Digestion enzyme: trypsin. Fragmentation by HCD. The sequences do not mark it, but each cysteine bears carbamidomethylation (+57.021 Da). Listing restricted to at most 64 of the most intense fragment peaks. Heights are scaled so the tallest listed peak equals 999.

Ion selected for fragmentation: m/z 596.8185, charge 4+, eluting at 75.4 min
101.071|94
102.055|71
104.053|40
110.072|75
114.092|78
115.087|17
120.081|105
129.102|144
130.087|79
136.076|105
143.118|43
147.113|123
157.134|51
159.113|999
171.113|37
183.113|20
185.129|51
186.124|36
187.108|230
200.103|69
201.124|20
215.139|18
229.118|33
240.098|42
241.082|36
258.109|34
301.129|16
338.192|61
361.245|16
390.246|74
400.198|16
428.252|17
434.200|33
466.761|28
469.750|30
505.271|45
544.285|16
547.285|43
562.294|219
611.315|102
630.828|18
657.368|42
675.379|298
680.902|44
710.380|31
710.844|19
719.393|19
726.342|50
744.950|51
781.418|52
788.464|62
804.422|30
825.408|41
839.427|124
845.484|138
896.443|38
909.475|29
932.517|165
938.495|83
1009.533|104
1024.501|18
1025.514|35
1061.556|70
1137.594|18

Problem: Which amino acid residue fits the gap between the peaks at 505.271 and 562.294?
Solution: They sit 57.023 apart, and that matches glycine (G) (residue mass 57.021).

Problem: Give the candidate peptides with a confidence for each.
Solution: SVIDLRPEDVAQESGILGDRSK
Estimated confidence: secure, 99%
Other candidates: n/a

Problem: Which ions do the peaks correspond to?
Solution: 101.07 immonium Q | 102.06 immonium E | 129.10 y1-H2O | 130.09 y1-NH3 | 143.12 internal-VA-CO | 147.11 y1 | 159.11 a2 | 171.11 internal-VA | 187.11 b2 | 200.10 internal-AQ | 201.12 internal-ID-CO | 229.12 internal-ID | 240.10 internal-QE-H2O | 258.11 internal-QE | 338.19 y6++ | 390.25 y3 | 466.76 y9++ | 505.27 y4 | 544.29 y5-H2O | 562.29 y5 | 630.83 y12++ | 657.37 y6-H2O | 675.38 y6 | 788.46 y7 | 845.48 y8 | 932.52 y9 | 1061.56 y10